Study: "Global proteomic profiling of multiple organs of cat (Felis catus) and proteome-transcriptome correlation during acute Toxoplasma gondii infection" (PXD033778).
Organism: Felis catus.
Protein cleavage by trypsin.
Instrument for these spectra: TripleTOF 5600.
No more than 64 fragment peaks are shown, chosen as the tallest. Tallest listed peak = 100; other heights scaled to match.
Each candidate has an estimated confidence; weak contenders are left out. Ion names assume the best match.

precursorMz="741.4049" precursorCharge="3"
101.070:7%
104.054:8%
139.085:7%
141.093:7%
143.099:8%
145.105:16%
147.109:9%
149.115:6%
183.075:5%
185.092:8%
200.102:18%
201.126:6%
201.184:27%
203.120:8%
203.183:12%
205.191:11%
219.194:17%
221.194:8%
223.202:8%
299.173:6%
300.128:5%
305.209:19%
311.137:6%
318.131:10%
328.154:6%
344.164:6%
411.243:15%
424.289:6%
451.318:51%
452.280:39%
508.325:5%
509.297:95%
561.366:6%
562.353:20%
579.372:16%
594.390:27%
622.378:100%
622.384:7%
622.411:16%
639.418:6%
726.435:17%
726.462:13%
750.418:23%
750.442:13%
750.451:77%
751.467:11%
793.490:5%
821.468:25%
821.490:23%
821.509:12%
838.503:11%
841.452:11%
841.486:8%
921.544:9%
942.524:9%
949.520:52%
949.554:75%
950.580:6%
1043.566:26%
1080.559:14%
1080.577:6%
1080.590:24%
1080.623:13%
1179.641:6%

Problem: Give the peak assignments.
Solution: 101.070 immonium Q | 104.054 immonium M | 299.173 internal GIQ | 305.209 cleaved tag | 318.131 internal TTD | 424.289 a1+ | 451.318 y1+ | 452.280 b1+ | 509.297 b2+ | 561.366 y2-H2O+ | 562.353 y2-NH3+ | 579.372 y2+ | 594.390 a3+ | 622.384 b3+ | 726.435 y3+ | 750.442 b4+ | 793.490 a5+ | 821.490 b5+ | 841.486 y4+ | 921.544 a6+ | 942.524 y5+ | 949.554 b6+ | 1043.566 y6+ | 1080.577 b7+ | 1179.641 b8+

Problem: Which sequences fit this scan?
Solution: [iTRAQ8plex]-FGIQAQMVTTDFQK[iTRAQ8plex] - almost certain, 99%

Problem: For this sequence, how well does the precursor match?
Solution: We calculate m/z 741.4082, so the error is -4.4 ppm.

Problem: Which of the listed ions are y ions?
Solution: y1, y2, y3, y4, y5 and y6.